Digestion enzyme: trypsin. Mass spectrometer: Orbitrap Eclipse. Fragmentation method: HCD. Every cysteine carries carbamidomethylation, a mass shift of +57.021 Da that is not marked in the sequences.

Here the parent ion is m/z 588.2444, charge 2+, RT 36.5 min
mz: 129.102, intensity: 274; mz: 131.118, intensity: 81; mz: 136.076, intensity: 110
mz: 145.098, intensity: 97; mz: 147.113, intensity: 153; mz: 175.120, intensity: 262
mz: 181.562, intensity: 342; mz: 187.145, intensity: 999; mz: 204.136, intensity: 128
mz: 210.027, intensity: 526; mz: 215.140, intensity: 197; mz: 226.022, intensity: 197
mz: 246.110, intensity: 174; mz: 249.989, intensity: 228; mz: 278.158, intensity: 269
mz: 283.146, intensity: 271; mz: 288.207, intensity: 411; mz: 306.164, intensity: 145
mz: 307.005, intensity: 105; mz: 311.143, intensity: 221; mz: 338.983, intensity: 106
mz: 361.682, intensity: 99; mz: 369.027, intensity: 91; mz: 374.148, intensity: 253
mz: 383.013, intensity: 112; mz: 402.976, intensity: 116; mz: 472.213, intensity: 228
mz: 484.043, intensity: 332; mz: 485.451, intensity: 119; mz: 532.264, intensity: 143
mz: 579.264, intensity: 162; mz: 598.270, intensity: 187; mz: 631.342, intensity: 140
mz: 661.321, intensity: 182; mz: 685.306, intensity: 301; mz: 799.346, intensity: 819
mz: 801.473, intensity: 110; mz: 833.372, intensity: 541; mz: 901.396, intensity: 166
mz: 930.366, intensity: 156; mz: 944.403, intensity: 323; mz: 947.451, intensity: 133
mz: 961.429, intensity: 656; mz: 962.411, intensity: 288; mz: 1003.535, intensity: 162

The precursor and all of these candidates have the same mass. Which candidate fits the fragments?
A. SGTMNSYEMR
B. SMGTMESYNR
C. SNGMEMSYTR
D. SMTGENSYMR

Candidate A. Ion types: b and y; matched: 7 for A, 2 for B, 1 for C and 3 for D.

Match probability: 0.99
Fragment assignments:
175.120 → y1 +R
306.164 → y2 +M
598.270 → y4 +YE
685.306 → y5 +S
799.346 → y6 +N
930.366 → y7 +M
246.110 → b3 +SGT
136.076 → imm Y